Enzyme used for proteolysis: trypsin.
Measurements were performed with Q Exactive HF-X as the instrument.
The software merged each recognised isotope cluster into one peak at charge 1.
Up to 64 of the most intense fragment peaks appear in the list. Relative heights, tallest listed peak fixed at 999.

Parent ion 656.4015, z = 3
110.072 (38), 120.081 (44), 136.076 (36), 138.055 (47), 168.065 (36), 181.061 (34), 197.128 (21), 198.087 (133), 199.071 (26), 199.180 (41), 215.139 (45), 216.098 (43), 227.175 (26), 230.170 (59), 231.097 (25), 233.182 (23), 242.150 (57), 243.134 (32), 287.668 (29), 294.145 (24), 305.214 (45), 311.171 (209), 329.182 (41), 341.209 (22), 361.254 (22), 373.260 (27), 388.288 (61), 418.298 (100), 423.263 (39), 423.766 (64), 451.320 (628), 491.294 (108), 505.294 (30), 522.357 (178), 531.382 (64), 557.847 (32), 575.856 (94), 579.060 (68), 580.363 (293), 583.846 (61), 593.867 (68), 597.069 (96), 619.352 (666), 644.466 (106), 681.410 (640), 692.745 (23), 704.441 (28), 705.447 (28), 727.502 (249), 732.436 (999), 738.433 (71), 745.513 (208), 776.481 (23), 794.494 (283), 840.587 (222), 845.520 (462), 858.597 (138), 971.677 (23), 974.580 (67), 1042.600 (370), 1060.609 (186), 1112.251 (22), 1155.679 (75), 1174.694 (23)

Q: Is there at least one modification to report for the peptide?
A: Yes, it has a TMTpro tag on the N-terminus and a TMTpro tag on K11.

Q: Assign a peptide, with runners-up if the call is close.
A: [+304.2071]-WQILQSLITEK[+304.2071] (prob. 99%)

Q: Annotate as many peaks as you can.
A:
- 451.32: y1+
- 580.36: y2+
- 681.41: y3+
- 341.21: y3++
- 794.49: y4+
- 491.29: b1+
- 619.35: b2+
- 732.44: b3+
- 845.52: b4+
- 1060.61: b6+
- 776.48: y4-H2O+
- 1042.60: b6-H2O+
- 1155.68: b7-H2O+
- 704.44: a3+
- 197.13: internal IT-H2O
- 198.09: internal QS-H2O
- 199.18: internal IL-CO
- 215.14: internal IT
- 216.10: internal QS
- 227.18: internal IL
- 231.10: internal TE
- 242.15: internal QI
- 311.17: internal LQS-H2O
- 329.18: internal LQS
- 305.21: cleaved tag

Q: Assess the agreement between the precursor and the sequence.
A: Taking 656.3989 as the calculated m/z, the error equals +4.0 ppm.